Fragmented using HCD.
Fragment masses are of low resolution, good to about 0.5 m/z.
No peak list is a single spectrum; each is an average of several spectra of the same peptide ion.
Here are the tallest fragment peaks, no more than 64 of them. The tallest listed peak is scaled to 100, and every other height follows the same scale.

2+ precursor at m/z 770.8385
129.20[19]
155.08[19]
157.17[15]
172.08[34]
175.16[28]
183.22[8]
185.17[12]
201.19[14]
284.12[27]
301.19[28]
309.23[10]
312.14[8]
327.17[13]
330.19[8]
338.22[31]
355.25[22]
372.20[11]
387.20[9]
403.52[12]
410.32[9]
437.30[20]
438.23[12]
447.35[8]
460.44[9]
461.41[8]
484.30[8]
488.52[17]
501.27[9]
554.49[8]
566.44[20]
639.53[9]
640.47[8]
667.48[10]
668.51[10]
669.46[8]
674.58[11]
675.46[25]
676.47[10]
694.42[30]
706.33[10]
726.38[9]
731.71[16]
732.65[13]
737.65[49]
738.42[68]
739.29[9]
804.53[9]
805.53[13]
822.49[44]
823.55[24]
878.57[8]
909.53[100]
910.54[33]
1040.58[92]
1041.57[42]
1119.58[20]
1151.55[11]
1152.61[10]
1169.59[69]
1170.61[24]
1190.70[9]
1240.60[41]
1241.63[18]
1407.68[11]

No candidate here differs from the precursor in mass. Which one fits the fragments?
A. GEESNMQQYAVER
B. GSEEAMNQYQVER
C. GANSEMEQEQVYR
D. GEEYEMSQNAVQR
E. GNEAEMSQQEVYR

Option E, GNEAEMSQQEVYR.

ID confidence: almost certain, 99%
Peak assignments: 155.08 b2-NH3, 157.17 y1-H2O, 172.08 b2, 175.16 y1, 284.12 b3-NH3, 301.19 b3, 338.22 y2, 355.25 b4-NH3, 372.20 b4, 437.30 y3, 484.30 b5-NH3, 501.27 b5, 566.44 y4, 694.42 y5, 822.49 y6, 823.55 y6 isotope, 909.53 y7, 910.54 y7 isotope, 1040.58 y8, 1041.57 y8 isotope, 1151.55 y9-H2O, 1169.59 y9, 1170.61 y9 isotope, 1240.60 y10, 1241.63 y10 isotope